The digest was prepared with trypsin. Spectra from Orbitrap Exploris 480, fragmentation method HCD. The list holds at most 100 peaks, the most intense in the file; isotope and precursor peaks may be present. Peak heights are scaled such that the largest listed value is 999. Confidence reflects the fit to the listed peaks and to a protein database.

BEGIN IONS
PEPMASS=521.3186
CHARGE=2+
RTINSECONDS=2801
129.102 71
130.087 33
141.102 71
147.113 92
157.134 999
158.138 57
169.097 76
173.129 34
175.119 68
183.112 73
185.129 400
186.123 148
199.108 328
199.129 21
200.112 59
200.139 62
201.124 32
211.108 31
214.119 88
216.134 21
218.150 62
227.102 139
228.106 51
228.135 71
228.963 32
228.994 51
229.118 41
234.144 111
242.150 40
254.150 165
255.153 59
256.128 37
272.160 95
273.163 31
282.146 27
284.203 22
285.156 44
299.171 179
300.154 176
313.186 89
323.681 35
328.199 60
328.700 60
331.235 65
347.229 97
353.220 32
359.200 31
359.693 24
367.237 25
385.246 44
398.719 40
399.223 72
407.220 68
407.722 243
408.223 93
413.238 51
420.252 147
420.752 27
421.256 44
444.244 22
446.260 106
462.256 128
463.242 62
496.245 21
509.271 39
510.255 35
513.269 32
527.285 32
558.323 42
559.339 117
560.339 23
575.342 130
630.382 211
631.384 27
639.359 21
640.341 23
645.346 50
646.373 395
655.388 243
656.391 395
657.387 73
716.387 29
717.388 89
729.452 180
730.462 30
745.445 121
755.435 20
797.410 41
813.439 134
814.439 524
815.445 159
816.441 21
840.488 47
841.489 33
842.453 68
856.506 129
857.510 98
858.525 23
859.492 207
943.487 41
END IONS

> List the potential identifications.
ALQVAIDIAK
Est. probability: 99%
Alternatives: n/a

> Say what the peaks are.
a2 at 157.13 | b2 at 185.13 | y6 at 630.38 | y7 at 729.45 | internal QVA at 299.17 | internal AID at 300.15 | y8-H2O++ at 420.25 | y5 at 559.34 | y4 at 446.26 | y1 at 147.11 | b3 at 313.19 | internal VAID at 399.22 | y1-H2O at 129.10 | y3 at 331.24 | y2 at 218.15 | y2-H2O at 200.14 | a2 iso1 at 158.14 | internal AIDI at 413.24 | y8-NH3 at 840.49 | y1-NH3 at 130.09 | y8-NH3 iso1 at 841.49 | y2-NH3 at 201.12 | y7 iso1 at 730.46 | y6 iso1 at 631.38 | y8-H2O++ iso1 at 420.75 | y5 iso1 at 560.34